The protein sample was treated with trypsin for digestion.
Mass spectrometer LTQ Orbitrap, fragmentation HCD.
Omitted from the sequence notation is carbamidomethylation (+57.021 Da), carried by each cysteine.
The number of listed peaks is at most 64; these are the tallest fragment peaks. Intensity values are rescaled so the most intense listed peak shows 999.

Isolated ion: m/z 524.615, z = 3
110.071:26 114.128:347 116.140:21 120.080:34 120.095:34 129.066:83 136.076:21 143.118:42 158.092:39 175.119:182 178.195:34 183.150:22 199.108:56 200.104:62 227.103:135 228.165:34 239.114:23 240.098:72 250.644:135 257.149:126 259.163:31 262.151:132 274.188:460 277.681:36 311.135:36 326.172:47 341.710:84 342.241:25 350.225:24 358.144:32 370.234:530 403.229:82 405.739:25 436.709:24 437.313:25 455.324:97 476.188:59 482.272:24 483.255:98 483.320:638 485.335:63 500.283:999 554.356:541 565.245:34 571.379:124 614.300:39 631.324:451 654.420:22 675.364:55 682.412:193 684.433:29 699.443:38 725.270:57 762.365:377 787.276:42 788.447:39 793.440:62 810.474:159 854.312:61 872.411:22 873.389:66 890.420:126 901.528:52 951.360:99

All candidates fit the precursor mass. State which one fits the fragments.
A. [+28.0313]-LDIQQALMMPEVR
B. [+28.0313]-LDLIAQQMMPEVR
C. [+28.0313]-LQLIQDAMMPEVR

B, namely [+28.0313]-LDLIAQQMMPEVR. Counting the matched b and y ions gives 10 for A, 14 for B and 8 for C.

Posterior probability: 90%
What each peak is:
- y1+, 175.119
- y2+, 274.188
- y3+, 403.229
- y4+, 500.283
- y4++, 250.644
- y5+, 631.324
- y6+, 762.365
- y7+, 890.420
- b2+, 257.149
- b3+, 370.234
- b4+, 483.320
- b5+, 554.356
- b6+, 682.412
- b7+, 810.474
- y1-NH3+, 158.092
- y4-H2O+, 482.272
- y4-NH3+, 483.255
- y5-NH3+, 614.300
- y7-H2O+, 872.411
- y7-NH3+, 873.389
- y7-H2O++, 436.709
- b7-NH3+, 793.440
- a1+, 114.128
- a3+, 342.241
- a4+, 455.324
- a6+, 654.420
- internal PE-CO, 199.108
- internal AQ, 200.104
- internal PE, 227.103
- internal PEV, 326.172
- internal MPE, 358.144